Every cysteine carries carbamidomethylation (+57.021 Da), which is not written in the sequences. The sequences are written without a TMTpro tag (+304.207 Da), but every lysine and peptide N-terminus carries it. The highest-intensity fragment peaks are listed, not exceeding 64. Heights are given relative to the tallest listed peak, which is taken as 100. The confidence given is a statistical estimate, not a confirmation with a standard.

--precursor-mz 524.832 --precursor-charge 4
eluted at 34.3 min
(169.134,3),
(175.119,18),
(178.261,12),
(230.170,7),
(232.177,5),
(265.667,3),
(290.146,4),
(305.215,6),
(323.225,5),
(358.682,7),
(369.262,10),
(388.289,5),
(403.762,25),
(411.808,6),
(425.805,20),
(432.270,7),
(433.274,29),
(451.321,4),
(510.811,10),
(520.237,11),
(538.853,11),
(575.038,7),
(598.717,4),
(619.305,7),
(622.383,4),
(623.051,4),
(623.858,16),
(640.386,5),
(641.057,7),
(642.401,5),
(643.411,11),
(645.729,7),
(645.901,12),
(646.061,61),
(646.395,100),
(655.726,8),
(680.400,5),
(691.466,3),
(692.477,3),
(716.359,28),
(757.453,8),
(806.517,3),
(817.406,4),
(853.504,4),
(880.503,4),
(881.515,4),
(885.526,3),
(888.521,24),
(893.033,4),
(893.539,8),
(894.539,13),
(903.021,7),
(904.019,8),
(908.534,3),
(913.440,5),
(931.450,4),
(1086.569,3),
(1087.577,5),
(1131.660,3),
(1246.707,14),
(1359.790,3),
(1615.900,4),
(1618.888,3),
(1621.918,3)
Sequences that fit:
  KIPEVDKAQR 99%
Monoisotopic mass: 2095.2935 Da
Matched intensity: 25%
Taxon: Mus musculus
Marked peaks: 175.119 = y1 | 806.517 = y4 | 403.762 = y4++ | 510.811 = y6++ | 1246.707 = y8 | 623.858 = y8++ | 1359.790 = y9 | 680.400 = y9++ | 369.262 = b1++ | 425.805 = b2++ | 538.853 = b4++ | 645.901 = b6++ | 575.038 = b7+++ | 598.717 = b8+++ | 305.215 = cleaved tag

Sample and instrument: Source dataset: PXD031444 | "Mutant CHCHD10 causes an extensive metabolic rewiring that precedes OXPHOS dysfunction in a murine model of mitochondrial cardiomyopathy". Species: Mus musculus. The sample: material: heart. Protease for the digest: trypsin. Fragmentation by HCD; spectra measured on Orbitrap Fusion Lumos.